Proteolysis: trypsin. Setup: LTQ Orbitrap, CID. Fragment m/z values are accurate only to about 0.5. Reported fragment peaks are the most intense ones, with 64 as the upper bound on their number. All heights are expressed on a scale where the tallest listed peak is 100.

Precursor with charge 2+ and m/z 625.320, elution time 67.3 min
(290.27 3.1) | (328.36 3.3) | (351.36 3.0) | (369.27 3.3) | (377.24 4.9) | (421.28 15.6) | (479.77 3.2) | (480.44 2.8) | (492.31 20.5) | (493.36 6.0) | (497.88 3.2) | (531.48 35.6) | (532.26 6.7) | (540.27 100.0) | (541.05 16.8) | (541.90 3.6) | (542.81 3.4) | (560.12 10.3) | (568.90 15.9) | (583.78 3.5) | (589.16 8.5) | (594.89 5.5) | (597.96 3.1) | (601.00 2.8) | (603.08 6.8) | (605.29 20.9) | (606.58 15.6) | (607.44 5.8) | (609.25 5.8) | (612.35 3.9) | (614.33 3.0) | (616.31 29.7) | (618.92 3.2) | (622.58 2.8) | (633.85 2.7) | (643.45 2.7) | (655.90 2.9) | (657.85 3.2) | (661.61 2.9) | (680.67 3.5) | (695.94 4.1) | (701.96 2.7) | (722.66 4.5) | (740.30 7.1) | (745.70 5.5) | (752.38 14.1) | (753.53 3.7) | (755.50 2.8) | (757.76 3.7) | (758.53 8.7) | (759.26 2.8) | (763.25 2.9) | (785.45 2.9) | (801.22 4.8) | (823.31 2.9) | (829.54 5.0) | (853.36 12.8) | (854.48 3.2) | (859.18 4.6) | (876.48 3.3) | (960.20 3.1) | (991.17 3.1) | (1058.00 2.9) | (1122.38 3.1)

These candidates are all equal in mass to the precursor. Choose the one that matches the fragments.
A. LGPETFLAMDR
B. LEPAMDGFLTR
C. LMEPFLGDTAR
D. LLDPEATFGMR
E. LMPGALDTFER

Option: A; peptide: LGPETFLAMDR. Totals of matched b and y ions: 12 for A, 2 for B, 2 for C, 2 for D and 2 for E.

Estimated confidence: very high, 99%
Fragment matches:
y2 +DR 290.27
y3 +M 421.28
y4 +A 492.31
y5 +L 605.29
y6 +F 752.38
y7 +T 853.36
y9^2+ +PE 540.27
y10^2+ +G 568.90
b7 758.53
b8 +A 829.54
y9-H2O^2+ 531.48
y10-H2O^2+ 560.12
a4 369.27
precursor-H2O^2+ 616.31
y4 13C 493.36
y6 13C 753.53
y7 13C 854.48